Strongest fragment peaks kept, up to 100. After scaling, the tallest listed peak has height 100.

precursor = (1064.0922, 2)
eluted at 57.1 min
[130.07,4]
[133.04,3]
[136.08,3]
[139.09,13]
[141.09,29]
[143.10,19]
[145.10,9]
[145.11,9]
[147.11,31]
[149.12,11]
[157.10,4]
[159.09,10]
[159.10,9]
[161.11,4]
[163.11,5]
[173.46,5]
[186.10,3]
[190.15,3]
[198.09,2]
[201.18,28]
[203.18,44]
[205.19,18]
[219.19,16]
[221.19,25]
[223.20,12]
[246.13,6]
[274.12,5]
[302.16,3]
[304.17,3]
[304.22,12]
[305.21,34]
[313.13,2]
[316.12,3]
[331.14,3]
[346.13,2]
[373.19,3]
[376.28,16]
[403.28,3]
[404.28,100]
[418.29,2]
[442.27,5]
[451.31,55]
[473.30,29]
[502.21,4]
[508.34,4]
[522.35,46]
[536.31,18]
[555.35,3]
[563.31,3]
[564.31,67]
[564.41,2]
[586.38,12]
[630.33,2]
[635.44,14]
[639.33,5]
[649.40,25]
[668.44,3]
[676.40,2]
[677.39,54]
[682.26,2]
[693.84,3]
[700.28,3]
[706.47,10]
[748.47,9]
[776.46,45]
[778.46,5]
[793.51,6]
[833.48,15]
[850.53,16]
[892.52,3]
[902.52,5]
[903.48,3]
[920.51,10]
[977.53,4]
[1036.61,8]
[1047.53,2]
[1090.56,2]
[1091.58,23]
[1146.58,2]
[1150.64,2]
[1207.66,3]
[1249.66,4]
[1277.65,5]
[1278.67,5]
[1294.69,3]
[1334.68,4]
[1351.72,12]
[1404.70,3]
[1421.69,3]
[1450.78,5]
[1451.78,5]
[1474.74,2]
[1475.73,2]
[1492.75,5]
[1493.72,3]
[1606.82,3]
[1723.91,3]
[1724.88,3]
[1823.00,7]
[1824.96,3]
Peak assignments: immonium C(cam) 133.04, int VG 157.10, immonium W 159.09, int C[+57.0215]I-CO 246.13, int C[+57.0215]I 274.12, int WGS-H2O 313.13, int GSGN 316.12, int WGS 331.14, a1 376.28, b1 404.28, y1 451.31, y2 522.35, a2 536.31, b2 564.31, y3 635.44, y10-NH3++ 639.33, a3 649.40, b3 677.39, y4 706.47, a4 748.47, b4 776.46, y5 793.51, b5 833.48, y6 850.53, a6 892.52, b6-H2O 902.52, b6 920.51, b7 977.53, y7 1036.61, b8 1091.58, y8 1150.64, y9 1207.66, a9 1249.66, b9 1277.65, y10 1294.69, b10 1334.68, y11 1351.72, b11-NH3 1404.70, b11 1421.69, y12 1450.78, y12 M+1 1451.78, b12-H2O 1474.74, b12-NH3 1475.73, b12 1492.75, y14 1723.91
Best candidate: [+304.2054]-VC[+57.0215]IVGSGNWGSAIAK[+304.2054]
Chance of being right: 99%
Next best: none
Precursor mass error: -3.3 ppm | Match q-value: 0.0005 | Observed mass: 2126.170 Da | Order not fixed by the main ion series: none

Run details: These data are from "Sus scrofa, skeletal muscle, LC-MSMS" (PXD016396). Organism: Sus scrofa domesticus. Recorded for this sample: run type: fraction series; strain: Duroc x Landrace x Large White crossbred; material: longissimus dorsi skeletal muscle; multiplexed diets: control (1.31% lysine), lysine deficiency (0.83% lysine), lysine rescue, pooled reference; fraction: 10. The proteins had been digested by trypsin. The measurements used Orbitrap Fusion as the mass spectrometer and HCD for fragmentation.